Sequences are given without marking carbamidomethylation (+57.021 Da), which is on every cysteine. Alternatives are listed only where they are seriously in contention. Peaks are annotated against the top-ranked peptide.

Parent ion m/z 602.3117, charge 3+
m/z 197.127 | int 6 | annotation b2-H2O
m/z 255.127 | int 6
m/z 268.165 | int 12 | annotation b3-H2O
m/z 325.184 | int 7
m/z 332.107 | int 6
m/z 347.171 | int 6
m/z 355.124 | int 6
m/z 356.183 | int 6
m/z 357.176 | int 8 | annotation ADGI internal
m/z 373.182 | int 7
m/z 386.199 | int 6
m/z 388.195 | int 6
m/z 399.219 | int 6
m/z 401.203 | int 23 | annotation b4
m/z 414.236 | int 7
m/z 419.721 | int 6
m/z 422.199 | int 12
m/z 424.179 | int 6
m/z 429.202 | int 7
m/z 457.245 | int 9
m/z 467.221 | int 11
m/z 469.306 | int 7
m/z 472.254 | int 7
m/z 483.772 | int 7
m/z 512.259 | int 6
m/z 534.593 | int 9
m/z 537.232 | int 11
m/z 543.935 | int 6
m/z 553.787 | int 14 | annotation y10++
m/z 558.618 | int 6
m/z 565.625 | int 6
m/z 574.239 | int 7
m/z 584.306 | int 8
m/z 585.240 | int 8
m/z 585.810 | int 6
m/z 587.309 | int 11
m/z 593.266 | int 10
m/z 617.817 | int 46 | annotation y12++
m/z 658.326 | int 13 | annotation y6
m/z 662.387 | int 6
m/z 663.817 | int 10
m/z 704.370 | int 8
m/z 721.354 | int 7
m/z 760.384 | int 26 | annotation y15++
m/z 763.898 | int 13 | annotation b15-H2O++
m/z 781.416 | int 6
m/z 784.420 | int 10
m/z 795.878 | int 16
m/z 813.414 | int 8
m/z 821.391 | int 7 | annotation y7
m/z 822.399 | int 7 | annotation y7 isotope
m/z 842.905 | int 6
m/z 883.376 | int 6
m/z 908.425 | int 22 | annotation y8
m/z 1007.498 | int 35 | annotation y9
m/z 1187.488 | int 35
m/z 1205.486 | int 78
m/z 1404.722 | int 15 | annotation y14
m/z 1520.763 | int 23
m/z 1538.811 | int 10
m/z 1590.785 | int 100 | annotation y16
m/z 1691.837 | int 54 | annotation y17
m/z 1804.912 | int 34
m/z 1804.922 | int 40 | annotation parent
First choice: LTADGIGAVVSYIHM(+15.99)GGK
Estimated probability: 99%
Mass error: -3.1 ppm
Bond coverage: 10 of 17
Organism: Akkermansia muciniphila
Order not shown by the fragments: G5-I6, G7-A8, I13-K18

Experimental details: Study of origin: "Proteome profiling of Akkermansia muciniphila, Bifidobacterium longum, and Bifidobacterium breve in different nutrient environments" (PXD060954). organism=Akkermansia muciniphila ATCC BAA-835. The study asks how glycans shape growth and protein expression of Akkermansia muciniphila, Bifidobacterium breve and Bifidobacterium longum in monoculture and pairwise co-culture. Cultures were grown anaerobically for 24 h in BHI base medium alone or with glucose + N-acetylglucosamine, mucin or arabinoxylan, with three biological replicates each, and analysed by label-free proteomics. Conditions of this sample: strain: ATCC BAA-835; treatment: monoculture; medium: BHI base medium; material: cell pellet; time: 24 h. Digest: trypsin. Spectrometer: timsTOF Pro.